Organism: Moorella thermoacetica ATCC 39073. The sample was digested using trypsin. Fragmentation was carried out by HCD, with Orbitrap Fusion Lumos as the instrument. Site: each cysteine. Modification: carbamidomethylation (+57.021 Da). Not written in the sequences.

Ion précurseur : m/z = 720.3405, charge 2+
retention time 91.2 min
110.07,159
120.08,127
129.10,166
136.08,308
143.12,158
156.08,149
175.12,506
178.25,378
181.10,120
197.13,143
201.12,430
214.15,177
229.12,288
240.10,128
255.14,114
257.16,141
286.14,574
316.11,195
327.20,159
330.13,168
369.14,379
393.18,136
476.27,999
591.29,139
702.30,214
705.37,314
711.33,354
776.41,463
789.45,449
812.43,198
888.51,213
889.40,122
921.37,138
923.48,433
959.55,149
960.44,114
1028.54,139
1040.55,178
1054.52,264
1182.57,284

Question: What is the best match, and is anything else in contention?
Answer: QEQMFASWLSGR (near certain)

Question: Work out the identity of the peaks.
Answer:
immonium F: 120.08
y1+: 175.12
b2-H2O+: 240.10
b3-NH3+: 369.14
y6+: 705.37
precursor-H2O++: 711.33
y7+: 776.41
y8+: 923.48
y9+: 1054.52
y10+: 1182.57

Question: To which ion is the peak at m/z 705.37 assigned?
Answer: The peak at m/z 705.37 belongs to y6+, i.e. the last 6 residues (SWLSGR), charge 1+.

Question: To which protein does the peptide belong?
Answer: Uroporphyrinogen decarboxylase (URO-D) domain-containing protein (Moth_1314, Q2RIW2), residues 7 to 18; number of other genes with the same peptide: 2.

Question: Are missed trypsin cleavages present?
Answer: Zero.